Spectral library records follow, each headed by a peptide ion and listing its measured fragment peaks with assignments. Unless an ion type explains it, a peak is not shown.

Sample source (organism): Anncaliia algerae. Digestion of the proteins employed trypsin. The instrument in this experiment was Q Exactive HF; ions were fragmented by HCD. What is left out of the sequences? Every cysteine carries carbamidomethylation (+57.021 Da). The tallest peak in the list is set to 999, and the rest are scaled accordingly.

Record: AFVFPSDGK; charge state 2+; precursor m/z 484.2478
120.081,999 (imm. F)
129.103,233 (y(1)-H2O)
130.087,61 (y(1)-NH3)
147.113,115 (y(1))
191.118,903 (a(2))
204.135,198 (y(2))
219.113,658 (b(2))
219.149,205 (internal FV-CO)
247.145,116 (internal FV)
300.119,99 (internal PSD)
318.180,103 (b(3))
319.163,113 (y(3))
406.193,92 (y(4))
503.246,933 (y(5))
632.310,49 (y(6)-H2O)
650.317,354 (y(6))
749.383,146 (y(7))
Confidence in the match: 0.99